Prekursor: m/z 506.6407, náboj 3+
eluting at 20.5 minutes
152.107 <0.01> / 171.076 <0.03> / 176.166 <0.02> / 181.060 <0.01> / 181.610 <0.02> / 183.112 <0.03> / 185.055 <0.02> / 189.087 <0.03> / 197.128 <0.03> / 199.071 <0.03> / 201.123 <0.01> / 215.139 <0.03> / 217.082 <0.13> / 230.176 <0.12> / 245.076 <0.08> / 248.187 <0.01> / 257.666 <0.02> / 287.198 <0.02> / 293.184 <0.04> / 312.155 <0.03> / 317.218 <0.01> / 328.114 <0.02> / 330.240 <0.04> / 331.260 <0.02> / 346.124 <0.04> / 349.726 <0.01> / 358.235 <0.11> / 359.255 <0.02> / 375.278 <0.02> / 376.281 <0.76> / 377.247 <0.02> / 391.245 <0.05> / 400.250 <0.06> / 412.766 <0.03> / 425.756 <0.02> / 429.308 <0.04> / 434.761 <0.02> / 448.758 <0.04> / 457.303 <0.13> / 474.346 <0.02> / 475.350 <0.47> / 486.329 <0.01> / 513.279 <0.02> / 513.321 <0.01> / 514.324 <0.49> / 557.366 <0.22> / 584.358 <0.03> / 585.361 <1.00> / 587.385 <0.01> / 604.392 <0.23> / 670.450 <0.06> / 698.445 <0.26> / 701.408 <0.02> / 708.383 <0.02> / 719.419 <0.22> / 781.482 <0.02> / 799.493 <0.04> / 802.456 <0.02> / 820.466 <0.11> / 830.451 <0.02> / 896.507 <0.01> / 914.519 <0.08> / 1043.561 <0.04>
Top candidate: [TMT6plex]-GAVGALTDEVK[TMT6plex] (99%)
Modifications: a TMT 6/10/11-plex tag on the N-terminus and a TMT 6/10/11-plex tag on K11 | Formula: C61[13C]8H118N14[15N]2O21 | Calculated monoisotopic mass: 1516.8867 Da | Precursor mass error: +9.0 ppm | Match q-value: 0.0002 | Source protein: Lactaldehyde reductase (fucO, P0A9S2) | Residues: 16-26 | Protein's organism: Escherichia coli | Precursor neutral mass: 1516.900 Da
Fragment matches: b1 at 287.198, a2 at 330.240, b2 at 358.235, y1-NH3 at 359.255, y1 at 376.281, a3 at 429.308, b3 at 457.303, y2 at 475.350, a4 at 486.329, b4 at 514.324, a5 at 557.366, b5 at 585.361, y3 at 604.392, a6 at 670.450, b6 at 698.445, y4-H2O at 701.408, y4 at 719.419, b7-H2O at 781.482, b7 at 799.493, y5-H2O at 802.456, y5 at 820.466, b8-H2O at 896.507, b8 at 914.519, b9 at 1043.561

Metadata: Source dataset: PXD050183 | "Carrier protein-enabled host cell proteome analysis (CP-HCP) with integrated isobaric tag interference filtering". Biological source: Escherichia coli. Experimental condition: strain: DH5-alpha; material: cell lysate digest; medium: LB broth. Proteins were proteolysed with trypsin. The instrument was Orbitrap Fusion, and the fragmentation method was HCD.